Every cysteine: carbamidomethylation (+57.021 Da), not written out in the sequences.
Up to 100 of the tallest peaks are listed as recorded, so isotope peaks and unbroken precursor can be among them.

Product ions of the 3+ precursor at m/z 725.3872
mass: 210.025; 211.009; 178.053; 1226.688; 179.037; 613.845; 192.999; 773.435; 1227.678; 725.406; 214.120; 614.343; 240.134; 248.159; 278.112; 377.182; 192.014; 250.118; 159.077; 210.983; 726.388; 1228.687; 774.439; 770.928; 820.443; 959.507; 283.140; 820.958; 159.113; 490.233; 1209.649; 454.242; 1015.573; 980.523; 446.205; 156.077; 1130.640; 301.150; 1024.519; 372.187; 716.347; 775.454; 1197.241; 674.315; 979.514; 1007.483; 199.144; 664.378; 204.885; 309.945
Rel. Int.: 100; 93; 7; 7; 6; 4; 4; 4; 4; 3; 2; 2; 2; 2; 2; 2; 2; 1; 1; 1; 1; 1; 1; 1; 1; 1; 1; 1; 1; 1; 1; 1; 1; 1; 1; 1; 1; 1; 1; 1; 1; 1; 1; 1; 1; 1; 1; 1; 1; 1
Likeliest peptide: ASVNYVNSLPNNKPLSVETK 90%
Mods: none | Chemical formula: C95H156N26O32 | Calculated monoisotopic mass: 2173.1379 Da | Cleavages seen: 8 of 19 | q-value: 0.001 | Measured neutral mass: 2173.140 Da | Specificity: one end was not made by the enzyme
Peak assignments: y2 at 248.159, y7 at 773.435, y9 at 1015.573, y11 at 1226.688, y11²⁺ at 613.845, y14²⁺ at 770.928, y15²⁺ at 820.443, b2 at 159.077, b4 at 372.187, y11-NH3 at 1209.649, b3-H2O at 240.134, y11²⁺ iso1 at 614.343, y7 iso1 at 774.439

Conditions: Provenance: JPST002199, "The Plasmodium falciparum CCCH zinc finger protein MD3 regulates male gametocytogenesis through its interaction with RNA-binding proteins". Sample details: organism: Plasmodium falciparum. The sample was digested using trypsin. Fragmentation used: HCD.